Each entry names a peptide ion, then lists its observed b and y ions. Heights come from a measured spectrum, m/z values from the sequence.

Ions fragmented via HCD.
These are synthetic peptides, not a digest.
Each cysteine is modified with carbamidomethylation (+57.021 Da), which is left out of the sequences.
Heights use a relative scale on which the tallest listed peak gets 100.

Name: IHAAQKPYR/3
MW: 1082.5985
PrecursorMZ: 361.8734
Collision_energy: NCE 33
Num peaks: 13
175.119 83 y1
218.121 16 y3^2+
251.150 39 b2
322.187 20 b3
338.182 31 y2
346.198 18 y5^2+
417.235 17 y7^2+
435.235 100 y3
485.764 26 y8^2+
563.330 23 y4
691.389 100 y5
762.426 39 y6
833.463 22 y7

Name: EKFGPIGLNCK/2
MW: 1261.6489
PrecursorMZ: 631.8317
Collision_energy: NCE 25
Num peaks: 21
147.113 7 y1
258.145 21 b2
307.143 12 y2
401.218 5 y7^2+
405.213 48 b3
421.186 18 y3
429.729 1 y8^2+
462.235 14 b4
503.263 7 y9^2+
534.270 5 y4
567.310 34 y10^2+
591.292 55 y5
672.372 9 b6
704.376 4 y6
729.393 1 b7
801.429 41 y7
842.477 4 b8
858.450 71 y8
956.520 3 b9
1005.519 100 y9
1116.551 4 b10

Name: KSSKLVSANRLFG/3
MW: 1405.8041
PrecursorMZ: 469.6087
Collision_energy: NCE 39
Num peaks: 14
216.134 21 b2
223.108 7 y2
303.166 12 b3
336.192 1 y3
431.261 13 b4
492.293 6 y4
536.317 3 b10^2+
544.345 5 b5
552.830 1 y10^2+
606.336 22 y5
677.373 28 y6
764.405 100 y7
863.473 35 y8
976.557 16 y9

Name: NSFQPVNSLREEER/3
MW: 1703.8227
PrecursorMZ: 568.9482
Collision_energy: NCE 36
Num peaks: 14
175.119 13 y1
202.082 11 b2
304.162 21 y2
349.151 10 b3
433.204 3 y3
459.736 2 y7^2+
516.757 6 y8^2+
562.247 3 y4
566.291 5 y9^2+
614.818 100 y10^2+
678.847 17 y11^2+
752.381 22 y12^2+
795.897 4 y13^2+
1228.628 1 y10

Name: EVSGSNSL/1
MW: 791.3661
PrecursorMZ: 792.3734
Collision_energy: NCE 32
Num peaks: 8
219.134 32 y2
316.150 100 b3
333.177 17 y3
373.172 20 b4
460.204 96 b5
477.230 30 y5
574.247 16 b6
661.279 27 b7